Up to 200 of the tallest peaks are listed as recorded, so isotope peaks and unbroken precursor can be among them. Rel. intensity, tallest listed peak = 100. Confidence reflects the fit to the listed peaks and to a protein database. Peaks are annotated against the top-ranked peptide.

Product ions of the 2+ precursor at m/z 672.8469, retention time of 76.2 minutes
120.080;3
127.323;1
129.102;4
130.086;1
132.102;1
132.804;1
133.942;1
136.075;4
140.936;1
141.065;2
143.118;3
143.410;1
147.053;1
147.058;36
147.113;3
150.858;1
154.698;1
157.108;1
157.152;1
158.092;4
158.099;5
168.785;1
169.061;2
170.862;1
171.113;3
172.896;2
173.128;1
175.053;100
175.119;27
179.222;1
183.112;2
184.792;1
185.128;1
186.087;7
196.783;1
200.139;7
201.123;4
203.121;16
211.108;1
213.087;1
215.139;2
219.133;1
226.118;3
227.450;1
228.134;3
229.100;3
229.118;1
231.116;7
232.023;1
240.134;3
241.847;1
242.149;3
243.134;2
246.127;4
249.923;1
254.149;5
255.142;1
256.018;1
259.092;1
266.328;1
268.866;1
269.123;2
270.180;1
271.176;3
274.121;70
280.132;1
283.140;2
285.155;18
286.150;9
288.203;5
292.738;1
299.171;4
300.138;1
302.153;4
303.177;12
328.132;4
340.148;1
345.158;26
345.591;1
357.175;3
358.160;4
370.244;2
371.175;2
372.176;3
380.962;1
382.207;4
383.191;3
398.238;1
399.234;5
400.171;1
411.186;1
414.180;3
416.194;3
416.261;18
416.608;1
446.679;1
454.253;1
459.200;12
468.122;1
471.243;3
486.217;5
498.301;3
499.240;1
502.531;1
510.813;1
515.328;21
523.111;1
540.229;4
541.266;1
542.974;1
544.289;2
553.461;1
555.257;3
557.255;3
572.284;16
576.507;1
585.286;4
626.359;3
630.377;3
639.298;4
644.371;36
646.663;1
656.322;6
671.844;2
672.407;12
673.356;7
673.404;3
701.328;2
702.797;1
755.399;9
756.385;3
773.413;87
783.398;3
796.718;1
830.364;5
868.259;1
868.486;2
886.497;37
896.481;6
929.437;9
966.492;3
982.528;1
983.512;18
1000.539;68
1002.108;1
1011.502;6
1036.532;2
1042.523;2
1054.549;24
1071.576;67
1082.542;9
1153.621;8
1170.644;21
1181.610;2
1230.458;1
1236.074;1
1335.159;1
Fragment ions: 175.12 (y1), 303.18 (y2), 416.26 (y3), 515.33 (y4), 644.37 (y5), 773.41 (y6), 886.50 (y7), 1000.54 (y8), 1071.58 (y9), 1170.64 (y10), 175.05 (b1), 274.12 (b2), 345.16 (b3), 459.20 (b4), 572.28 (b5), 701.33 (b6), 830.36 (b7), 929.44 (b8), 1042.52 (b9), 157.11 (y1-H2O), 158.09 (y1-NH3), 286.15 (y2-NH3), 399.23 (y3-NH3), 498.30 (y4-NH3), 626.36 (y5-H2O), 755.40 (y6-H2O), 756.39 (y6-NH3), 868.49 (y7-H2O), 982.53 (y8-H2O), 983.51 (y8-NH3), 1054.55 (y9-NH3), 1153.62 (y10-NH3), 555.26 (b5-NH3), 147.06 (a1), 246.13 (a2), 544.29 (a5), 143.12 (int VA-CO), 171.11 (int VA), 186.09 (int AN), 200.14 (int NI-CO), 201.12 (int EV-CO), 211.11 (int EV-H2O), 215.14 (int IE-CO), 228.13 (int NI), 229.12 (int EV), 242.15 (int LQ), 243.13 (int IE), 259.09 (int EE), 285.16 (int VAN), 299.17 (int ANI), 340.15 (int EEV-H2O), 357.18 (int NIE), 358.16 (int EEV), 372.18 (int IEE), 398.24 (int VANI), 471.24 (int IEEV), 486.22 (int NIEE)
Interpretation: [Carbamyl]-MVANIEEVLQR 0.90
Modifications: carbamylation on the N-terminus; Molecular formula: C56H97N17O19S; Monoisotopic mass: 1343.6867 Da; Matched intensity: 78%; Taxon: Homo sapiens; Precursor neutral mass: 1343.679 Da; Stretches of unproven order: none

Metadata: The sample analysed here came from Homo sapiens. Experimental condition: clinical group: histologically normal; time: adult; material: CD4+ T cells; extract: basic reversed-phase peptide fractionation; method: basic reversed-phase fractionation, LTQ Orbitrap Elite; fraction: 24. Dissociation method: HCD.